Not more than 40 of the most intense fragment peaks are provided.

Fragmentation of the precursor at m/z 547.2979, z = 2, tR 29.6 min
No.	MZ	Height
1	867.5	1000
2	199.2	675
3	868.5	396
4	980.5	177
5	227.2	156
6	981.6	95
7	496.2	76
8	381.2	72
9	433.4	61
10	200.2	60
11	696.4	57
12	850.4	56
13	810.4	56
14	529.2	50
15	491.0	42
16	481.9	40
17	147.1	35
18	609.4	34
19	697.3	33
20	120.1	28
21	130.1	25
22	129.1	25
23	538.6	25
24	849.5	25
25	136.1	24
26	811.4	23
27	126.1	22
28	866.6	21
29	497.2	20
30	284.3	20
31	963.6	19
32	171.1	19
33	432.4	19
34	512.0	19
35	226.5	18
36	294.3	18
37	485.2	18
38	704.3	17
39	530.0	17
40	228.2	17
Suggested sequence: IIGNSLDSFK, near certain, 99%
Modifications: none
Mass error: -0.3 ppm
Explained intensity: 84%
Cleavages seen: 7 of 9
Taxon: Ruminiclostridium cellulolyticum
Residues the ladder does not order: N4-S5, D7-S8
Assigned peaks: {"y8": 867.5, "a2": 199.2, "y8 M+1": 868.5, "y9": 980.5, "b2": 227.2, "y9 M+1": 981.6, "y4": 496.2, "y8-NH3": 850.4, "y7": 810.4, "y9²⁺": 491.0, "y9-H2O²⁺": 481.9, "y1": 147.1, "y5": 609.4, "immonium F": 120.1, "y1-NH3": 130.1, "y1-H2O": 129.1, "y8-H2O": 849.5, "y7 M+1": 811.4, "y4 M+1": 497.2, "b3": 284.3, "y2": 294.3}

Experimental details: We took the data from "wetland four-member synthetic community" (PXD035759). Sample conditions: organism: Ruminiclostridium cellulolyticum + Desulfovibrio vulgaris + Methanospirillum hungatei + Methanosaeta concilii; strain: H10 + Hildenborough + JF-1 + GP6; material: cells (quad-culture cell pellet); medium: modified VM medium with 10 g/L cellulose. Digestion was done with trypsin. Spectra from LTQ Orbitrap Elite, fragmentation method HCD. Fragment m/z values are accurate only to about 0.5.